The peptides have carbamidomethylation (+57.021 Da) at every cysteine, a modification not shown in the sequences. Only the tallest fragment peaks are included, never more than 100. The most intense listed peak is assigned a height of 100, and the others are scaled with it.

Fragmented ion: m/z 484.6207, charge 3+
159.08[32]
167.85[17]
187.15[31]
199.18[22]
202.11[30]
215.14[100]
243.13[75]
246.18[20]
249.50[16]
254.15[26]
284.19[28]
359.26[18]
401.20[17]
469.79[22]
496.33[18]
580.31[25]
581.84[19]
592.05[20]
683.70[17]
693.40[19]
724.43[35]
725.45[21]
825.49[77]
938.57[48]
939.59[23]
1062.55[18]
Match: GTIEILTEVHLVK (very high, 99%)
Chemical formula: C66H114N16O20
Calculated monoisotopic mass: 1450.8395 Da
Error: +0.5 ppm
Explained intensity: 68%
Bonds covered: 8 of 12
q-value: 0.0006
Species: Hypsibius exemplaris
Order not shown by the fragments: G1-T2, I3-E4, E8-V9, V12-K13
Annotated peaks:
- b(2), 159.08
- int. TI-CO, 187.15
- int. TI, 215.14
- int. IE, 243.13
- y(2), 246.18
- b(3)-H2O, 254.15
- y(3), 359.26
- b(4), 401.20
- y(8)++, 469.79
- y(4), 496.33
- y(10)-H2O++, 581.84
- y(6), 724.43
- y(7), 825.49
- y(8), 938.57

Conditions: Species listed for the study: Ramazzottius varieornatus and Hypsibius exemplaris. Two tardigrade species with different desiccation tolerance were compared by proteomics of their isolated storage cells, aiming to identify protein differences that could explain the tolerance disparity. Storage cells were isolated from starved adult animals of each species. Sample conditions: material: storage cells; treatment: starved 48 h. Proteins were proteolysed with trypsin. The spectra come from Orbitrap Exploris 480, and fragmentation was by HCD.